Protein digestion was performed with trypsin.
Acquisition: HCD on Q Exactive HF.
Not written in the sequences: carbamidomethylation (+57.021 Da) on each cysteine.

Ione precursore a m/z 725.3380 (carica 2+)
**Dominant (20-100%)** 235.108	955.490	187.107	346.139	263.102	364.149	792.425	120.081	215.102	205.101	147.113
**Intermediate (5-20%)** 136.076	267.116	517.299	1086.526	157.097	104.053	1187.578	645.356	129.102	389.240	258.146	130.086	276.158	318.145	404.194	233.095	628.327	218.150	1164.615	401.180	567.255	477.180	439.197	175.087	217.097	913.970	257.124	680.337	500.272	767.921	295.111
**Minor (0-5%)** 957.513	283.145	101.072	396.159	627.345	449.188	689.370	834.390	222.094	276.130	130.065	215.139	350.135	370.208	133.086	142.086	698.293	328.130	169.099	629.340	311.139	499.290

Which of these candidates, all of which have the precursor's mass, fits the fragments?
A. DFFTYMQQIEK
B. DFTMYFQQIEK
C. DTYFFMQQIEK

B, peptide DFTMYFQQIEK. How many b and y ions does each candidate match? 7 for A, 11 for B and 5 for C.

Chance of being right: 99%
Peak identities: 101.072: Q immonium, 104.053: M immonium, 120.081: F immonium, 129.102: y1-H2O, 130.086: y1-NH3, 136.076: Y immonium, 147.113: y1, 205.101: int(TM-CO), 233.095: int(TM), 235.108: a2, 257.124: int(QQ), 258.146: y2-H2O, 263.102: b2, 267.116: int(MY-CO), 276.158: y2, 283.145: int(YF-CO), 295.111: int(MY), 311.139: int(YF), 346.139: b3-H2O, 364.149: b3, 370.208: int(QQI), 389.240: y3, 396.159: int(TMY), 404.194: int(FQQ), 439.197: int(YFQ), 477.180: b4-H2O, 499.290: y4-H2O, 500.272: y4-NH3, 517.299: y4, 567.255: int(YFQQ), 627.345: y5-H2O, 628.327: y5-NH3, 645.356: y5, 792.425: y6, 955.490: y7, 1086.526: y8, 1187.578: y9